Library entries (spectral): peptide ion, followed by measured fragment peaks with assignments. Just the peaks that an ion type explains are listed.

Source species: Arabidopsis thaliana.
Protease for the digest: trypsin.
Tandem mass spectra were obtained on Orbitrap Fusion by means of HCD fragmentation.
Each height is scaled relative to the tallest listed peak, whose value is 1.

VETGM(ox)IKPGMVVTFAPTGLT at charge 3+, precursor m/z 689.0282
120.065 [0.41] (y1+)
120.080 [0.50] (immonium F)
143.118 [0.28] (GL-CO internal)
171.113 [0.26] (GL internal)
181.097 [0.53] (PT-H2O internal)
199.108 [0.17] (PT internal)
201.123 [0.69] (a2+)
215.138 [0.12] (y2-H2O+)
221.128 [0.11] (TF-CO internal)
229.118 [0.60] (b2+)
233.149 [0.13] (y2+)
238.119 [1.00] (PTG-H2O internal)
249.124 [0.23] (TF internal)
256.129 [0.57] (PTG internal)
272.160 [0.31] (y3-H2O+)
286.121 [0.16] (PGM internal)
306.113 [0.16] (TGM(ox) internal)
369.215 [0.28] (PTGL internal)
385.191 [0.33] (PGMV internal)
470.259 [0.26] (y5-H2O+)
484.257 [0.19] (PGMVV internal)
488.272 [0.34] (y5+)
534.224 [0.14] (b5+)
541.302 [0.11] (y6-H2O+)
571.289 [0.12] (b11-H2O++)
580.300 [0.27] (b11++)
629.832 [0.16] (b12++)
647.311 [0.25] (b6+)
671.350 [0.55] (b13-H2O++)
680.354 [0.23] (b13++)
680.855 [0.24] (b13++ isotope)
744.880 [0.17] (b14-H2O++)
775.404 [0.18] (b7+)
1060.514 [0.13] (b10+)
1159.591 [0.29] (b11+)
1258.648 [0.14] (b12+)
1577.812 [0.30] (b15+)
Certainty: 0.99

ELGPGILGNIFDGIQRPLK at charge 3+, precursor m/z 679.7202
120.080 [0.53] (immonium F)
127.087 [0.17] (GP-CO internal)
129.102 [0.08] (y1-H2O+)
155.082 [0.29] (GP internal)
171.112 [0.08] (LG internal)
212.103 [0.21] (GPG internal)
215.139 [0.98] (a2+)
225.123 [0.33] (b2-H2O+)
243.134 [0.10] (b2+)
268.166 [0.15] (LGP internal)
285.156 [0.26] (LGN internal)
398.239 [0.10] (ILGN internal)
436.220 [0.30] (b5-H2O+)
580.006 [0.27] (y16+++)
641.411 [0.27] (y5+)
650.872 [0.10] (y11++)
735.925 [0.94] (y13++)
736.427 [1.00] (y13++ isotope)
811.515 [0.80] (y7+)
820.978 [0.20] (y15++)
821.481 [0.39] (y15++ isotope)
898.018 [0.24] (y17++)
898.520 [0.45] (y17++ isotope)
926.541 [0.44] (y8+)
1073.612 [0.55] (y9+)
1186.695 [0.14] (y10+)
1357.768 [0.23] (y12+)
Certainty: 0.99